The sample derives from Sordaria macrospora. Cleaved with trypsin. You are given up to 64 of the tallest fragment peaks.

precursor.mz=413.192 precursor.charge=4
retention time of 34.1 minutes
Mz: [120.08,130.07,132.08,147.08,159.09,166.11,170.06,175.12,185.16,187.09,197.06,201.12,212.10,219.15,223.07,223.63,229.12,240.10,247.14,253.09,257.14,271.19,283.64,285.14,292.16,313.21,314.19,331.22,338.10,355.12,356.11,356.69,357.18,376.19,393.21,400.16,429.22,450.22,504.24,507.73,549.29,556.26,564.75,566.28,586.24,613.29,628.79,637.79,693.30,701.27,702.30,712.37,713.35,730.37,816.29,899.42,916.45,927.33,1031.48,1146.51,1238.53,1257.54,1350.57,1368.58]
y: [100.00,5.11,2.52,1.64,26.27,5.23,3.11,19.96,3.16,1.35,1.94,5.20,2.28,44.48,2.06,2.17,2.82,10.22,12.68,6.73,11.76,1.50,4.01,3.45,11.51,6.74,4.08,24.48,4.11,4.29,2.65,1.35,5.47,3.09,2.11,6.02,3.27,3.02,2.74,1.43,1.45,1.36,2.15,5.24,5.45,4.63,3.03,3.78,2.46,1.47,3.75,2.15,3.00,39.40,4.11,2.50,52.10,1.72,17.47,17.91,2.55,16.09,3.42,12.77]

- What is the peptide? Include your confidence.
  FVEQDDWFHDRR 0.99

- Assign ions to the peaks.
  y1 at 175.12 | y2 at 331.22 | y2(2+) at 166.11 | y3(2+) at 223.63 | y4(2+) at 292.16 | y5 at 730.37 | y6 at 916.45 | y7 at 1031.48 | y8 at 1146.51 | y9(2+) at 637.79 | y10(2+) at 702.30 | b2 at 247.14 | b3 at 376.19 | b4 at 504.24 | y2-H2O at 313.21 | y2-NH3 at 314.19 | y3-NH3 at 429.22 | y4-NH3 at 566.28 | y4-NH3(2+) at 283.64 | y5-H2O at 712.37 | y5-NH3 at 713.35 | y5-H2O(2+) at 356.69 | y5-NH3(2+) at 357.18 | y6-NH3 at 899.42 | y6-NH3(2+) at 450.22 | y7-NH3(2+) at 507.73 | y8-H2O(2+) at 564.75 | y9-NH3 at 1257.54 | y9-H2O(2+) at 628.79 | y10-H2O(2+) at 693.30 | a2 at 219.15 | internal VE-CO at 201.12 | internal VE at 229.12 | internal HD at 253.09 | internal FH-CO at 257.14 | internal FH at 285.14 | internal FHD at 400.16 | internal FHDR at 556.26 | internal DWFH at 586.24 | immonium F at 120.08 | immonium W at 159.09

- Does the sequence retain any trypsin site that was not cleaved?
  The chain stayed uncut after R11, which makes 1.

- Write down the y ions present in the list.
  y1, y2, y3, y4, y5, y6, y7, y8, y9 and y10.

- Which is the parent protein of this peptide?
  PX domain-containing protein (SMACR_04449, A0A8S8ZUJ2), residues 328 to 339.

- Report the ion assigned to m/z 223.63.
  The ion at m/z 223.63 is y3(2+), corresponding to the last 3 residues (DRR), charge 2+.